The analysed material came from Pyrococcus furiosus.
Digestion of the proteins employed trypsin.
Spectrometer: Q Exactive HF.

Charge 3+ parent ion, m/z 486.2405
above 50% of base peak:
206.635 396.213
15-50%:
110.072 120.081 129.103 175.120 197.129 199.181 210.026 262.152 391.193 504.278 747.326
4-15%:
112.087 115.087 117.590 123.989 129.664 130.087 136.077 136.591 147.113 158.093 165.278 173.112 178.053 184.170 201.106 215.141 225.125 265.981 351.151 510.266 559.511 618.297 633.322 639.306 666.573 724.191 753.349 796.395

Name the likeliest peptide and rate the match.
{"[Gln->pyro-Glu]-QLERENAELESR": "near certain, 99%"}

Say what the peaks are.
175.120 → y1
262.152 → y2
391.193 → y3
504.278 → y4
633.322 → y5
225.125 → b2
510.266 → b4
639.306 → b5
753.349 → b6
158.093 → y1-17
197.129 → a2
112.087 → Imm-R-17

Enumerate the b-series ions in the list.
b2, b4, b5 and b6.

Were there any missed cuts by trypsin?
The chain stayed uncut after R4, which makes 1.

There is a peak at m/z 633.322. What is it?
m/z: 633.322 | Ion: y5 | Description: the last 5 residues (ELESR), charge 1+